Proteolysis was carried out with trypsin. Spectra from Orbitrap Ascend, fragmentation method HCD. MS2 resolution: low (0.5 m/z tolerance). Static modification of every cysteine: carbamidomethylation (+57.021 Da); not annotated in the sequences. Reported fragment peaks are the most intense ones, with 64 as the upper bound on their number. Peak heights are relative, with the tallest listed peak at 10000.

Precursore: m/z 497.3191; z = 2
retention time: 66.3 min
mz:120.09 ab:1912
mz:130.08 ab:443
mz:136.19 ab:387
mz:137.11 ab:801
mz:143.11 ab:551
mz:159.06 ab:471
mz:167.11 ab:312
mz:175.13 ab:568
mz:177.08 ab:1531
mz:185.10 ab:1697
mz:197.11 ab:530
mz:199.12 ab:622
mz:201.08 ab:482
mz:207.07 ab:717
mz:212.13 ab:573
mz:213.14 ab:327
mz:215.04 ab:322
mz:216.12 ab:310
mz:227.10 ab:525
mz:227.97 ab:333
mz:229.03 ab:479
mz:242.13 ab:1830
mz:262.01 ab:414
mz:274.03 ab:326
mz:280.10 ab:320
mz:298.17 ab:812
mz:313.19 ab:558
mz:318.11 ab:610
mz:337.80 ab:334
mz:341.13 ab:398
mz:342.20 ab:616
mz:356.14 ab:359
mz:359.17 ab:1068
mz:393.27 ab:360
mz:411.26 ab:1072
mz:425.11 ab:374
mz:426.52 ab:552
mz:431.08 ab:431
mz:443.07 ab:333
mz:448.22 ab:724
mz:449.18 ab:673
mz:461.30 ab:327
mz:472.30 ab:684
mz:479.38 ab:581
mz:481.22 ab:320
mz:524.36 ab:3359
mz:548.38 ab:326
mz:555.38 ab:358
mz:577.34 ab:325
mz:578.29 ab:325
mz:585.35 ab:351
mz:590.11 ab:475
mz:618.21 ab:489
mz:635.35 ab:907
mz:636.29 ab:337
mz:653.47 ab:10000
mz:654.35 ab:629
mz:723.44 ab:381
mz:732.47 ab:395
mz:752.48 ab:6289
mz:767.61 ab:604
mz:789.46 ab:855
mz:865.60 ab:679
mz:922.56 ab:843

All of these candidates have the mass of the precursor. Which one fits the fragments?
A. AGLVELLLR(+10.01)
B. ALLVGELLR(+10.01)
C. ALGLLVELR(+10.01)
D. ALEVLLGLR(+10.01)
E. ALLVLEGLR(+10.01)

Option A: AGLVELLLR(+10.01).

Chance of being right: 99%
Fragment annotation:
* 167.11 = y(1)-H2O
* 185.10 = y(1)
* 242.13 = b(3)
* 298.17 = y(2)
* 313.19 = a(4)
* 341.13 = b(4)
* 393.27 = y(3)-H2O
* 411.26 = y(3)
* 524.36 = y(4)
* 555.38 = a(6)
* 635.35 = y(5)-H2O
* 653.47 = y(5)
* 654.35 = y(5) 13C
* 752.48 = y(6)
* 865.60 = y(7)
* 922.56 = y(8)